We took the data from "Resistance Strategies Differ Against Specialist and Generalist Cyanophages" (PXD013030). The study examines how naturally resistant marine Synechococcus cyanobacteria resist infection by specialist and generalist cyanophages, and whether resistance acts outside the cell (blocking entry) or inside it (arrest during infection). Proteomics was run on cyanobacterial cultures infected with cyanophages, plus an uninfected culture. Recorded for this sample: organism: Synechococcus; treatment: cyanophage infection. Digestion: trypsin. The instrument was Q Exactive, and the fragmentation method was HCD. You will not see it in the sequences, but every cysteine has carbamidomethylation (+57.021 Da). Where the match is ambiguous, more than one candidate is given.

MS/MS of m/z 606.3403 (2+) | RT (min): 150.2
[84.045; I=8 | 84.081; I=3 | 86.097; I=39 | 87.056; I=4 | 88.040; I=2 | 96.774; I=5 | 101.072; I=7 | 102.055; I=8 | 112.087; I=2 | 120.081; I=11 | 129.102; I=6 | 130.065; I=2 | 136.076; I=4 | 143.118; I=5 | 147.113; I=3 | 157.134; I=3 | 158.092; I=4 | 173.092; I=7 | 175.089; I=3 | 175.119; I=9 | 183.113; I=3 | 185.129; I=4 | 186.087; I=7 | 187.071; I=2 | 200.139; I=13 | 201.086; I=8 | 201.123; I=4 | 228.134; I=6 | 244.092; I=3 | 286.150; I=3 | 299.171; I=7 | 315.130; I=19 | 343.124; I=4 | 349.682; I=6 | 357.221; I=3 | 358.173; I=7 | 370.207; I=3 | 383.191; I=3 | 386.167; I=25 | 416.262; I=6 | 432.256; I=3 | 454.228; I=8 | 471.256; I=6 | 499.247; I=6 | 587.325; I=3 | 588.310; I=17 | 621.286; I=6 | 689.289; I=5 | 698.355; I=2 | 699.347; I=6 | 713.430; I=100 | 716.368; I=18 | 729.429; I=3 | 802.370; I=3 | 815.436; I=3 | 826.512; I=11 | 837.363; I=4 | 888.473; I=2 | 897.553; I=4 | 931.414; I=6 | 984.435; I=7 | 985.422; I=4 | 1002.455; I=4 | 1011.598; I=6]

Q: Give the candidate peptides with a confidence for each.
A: AENALPAILSGR (confidence 0.99)

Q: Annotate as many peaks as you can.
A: 713.430 -> y7, 86.097 -> Imm-L/I, 386.167 -> b4, 315.130 -> b3, 826.512 -> y8, 175.119 -> y1, 102.055 -> Imm-E, 201.086 -> b2, 84.045 -> Imm-E-H2O, 173.092 -> a2, 358.173 -> a4, 186.087 -> internal NA, 299.171 -> internal NAL, 499.247 -> b5, 1011.598 -> y10, 471.256 -> a5, 897.553 -> y9, 87.056 -> Imm-N, 158.092 -> y1-NH3, 201.123 -> internal LS, 185.129 -> internal AL, 357.221 -> y7 2+, 157.134 -> internal AL-CO, 432.256 -> y4, 183.113 -> internal LS-H2O, 244.092 -> internal EN, 112.087 -> Imm-R-NH3